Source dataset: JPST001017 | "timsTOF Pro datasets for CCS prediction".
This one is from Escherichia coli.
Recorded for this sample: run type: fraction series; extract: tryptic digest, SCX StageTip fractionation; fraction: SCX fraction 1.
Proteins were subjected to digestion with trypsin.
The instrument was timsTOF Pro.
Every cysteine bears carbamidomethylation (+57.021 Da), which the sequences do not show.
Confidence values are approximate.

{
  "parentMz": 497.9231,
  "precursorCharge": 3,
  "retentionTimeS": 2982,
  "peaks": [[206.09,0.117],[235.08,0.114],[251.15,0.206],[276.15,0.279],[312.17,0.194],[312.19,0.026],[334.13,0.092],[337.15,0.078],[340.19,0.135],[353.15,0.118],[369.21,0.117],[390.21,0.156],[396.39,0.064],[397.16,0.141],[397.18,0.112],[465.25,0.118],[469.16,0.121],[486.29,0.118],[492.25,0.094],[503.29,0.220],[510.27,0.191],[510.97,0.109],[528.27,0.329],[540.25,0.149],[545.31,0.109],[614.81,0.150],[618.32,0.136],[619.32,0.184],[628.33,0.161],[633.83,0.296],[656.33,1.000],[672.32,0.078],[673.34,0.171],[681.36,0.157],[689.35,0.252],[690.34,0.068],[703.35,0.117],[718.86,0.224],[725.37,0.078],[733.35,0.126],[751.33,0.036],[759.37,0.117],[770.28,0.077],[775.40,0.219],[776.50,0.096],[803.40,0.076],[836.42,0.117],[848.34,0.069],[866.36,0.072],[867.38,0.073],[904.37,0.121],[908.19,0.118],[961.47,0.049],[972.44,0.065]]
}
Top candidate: ERELQFADLQSR
Posterior probability: 0.99
Could also be: none
Theoretical neutral mass: 1490.7478 Da
Share of listed intensity explained: 42%
Bonds covered: 6 of 11
Species: Escherichia coli
Precursor neutral mass: 1490.747 Da
Order not fixed by the main ion series: E1-L4, Q10-R12
Explained peaks:
m/z 656.33: b5
m/z 528.27: b4
m/z 689.35: y6
m/z 503.29: y4
m/z 775.40: a6
m/z 510.27: b4-H2O
m/z 673.34: y11-NH3 2+
m/z 628.33: a5
m/z 390.21: y3
m/z 618.32: y5
m/z 836.42: y7
m/z 397.18: b3-H2O
m/z 492.25: prec-NH3 3+
m/z 672.32: y6-NH3
m/z 803.40: b6
m/z 972.44: b8-NH3